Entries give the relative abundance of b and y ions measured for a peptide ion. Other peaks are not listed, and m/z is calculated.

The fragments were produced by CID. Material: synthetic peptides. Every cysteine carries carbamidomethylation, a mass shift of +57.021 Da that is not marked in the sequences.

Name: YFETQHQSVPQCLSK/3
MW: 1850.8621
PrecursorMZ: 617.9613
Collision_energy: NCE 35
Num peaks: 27
234.145 1 y2
311.139 12 b2
366.689 21 y6²⁺
416.223 2 y7²⁺
440.182 4 b3
459.739 1 y8²⁺
467.706 4 b7²⁺
507.260 2 y4
511.222 8 b8²⁺
523.769 1 y9²⁺
541.229 2 b4
560.757 16 b9²⁺
592.298 6 y10²⁺
609.283 7 b10²⁺
635.318 2 y5
656.327 2 y11²⁺
706.851 22 y12²⁺
732.371 90 y6
753.328 5 b12²⁺
771.372 100 y13²⁺
806.347 1 b6
831.439 3 y7
844.907 19 y14²⁺
853.386 1 b14²⁺
918.471 3 y8
1021.437 3 b8
1120.506 8 b9

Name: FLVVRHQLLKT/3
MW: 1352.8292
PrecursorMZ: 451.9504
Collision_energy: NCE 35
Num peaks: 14
248.160 1 y2
261.160 20 b2
360.228 4 b3
361.245 3 y3
370.227 1 y6²⁺
376.732 4 b6²⁺
440.761 30 b7²⁺
474.329 3 y4
497.811 35 y8²⁺
547.346 100 y9²⁺
553.845 11 b9²⁺
603.888 11 y10²⁺
617.893 9 b10²⁺
752.457 1 b6

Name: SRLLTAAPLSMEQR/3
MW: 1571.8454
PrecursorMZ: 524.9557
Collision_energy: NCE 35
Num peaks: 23
303.178 4 y2
321.700 1 b6²⁺
325.650 4 y5²⁺
357.224 25 b3
405.745 16 b8²⁺
430.718 100 y7²⁺
432.220 14 y3
462.287 25 b9²⁺
466.237 5 y8²⁺
470.309 3 b4
501.755 2 y9²⁺
505.803 33 b10²⁺
563.261 14 y4
571.356 13 b5
635.845 7 b12²⁺
642.393 6 b6
650.293 27 y5
665.363 5 y12²⁺
699.874 7 b13²⁺
713.430 51 b7
763.377 4 y6
860.429 24 y7
923.567 3 b9

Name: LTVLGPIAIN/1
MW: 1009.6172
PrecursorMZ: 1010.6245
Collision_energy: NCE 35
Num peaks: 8
527.319 42 y5
584.340 74 y6
694.450 13 b7
697.424 100 y7
765.487 61 b8
796.493 26 y8
878.571 87 b9
897.540 6 y9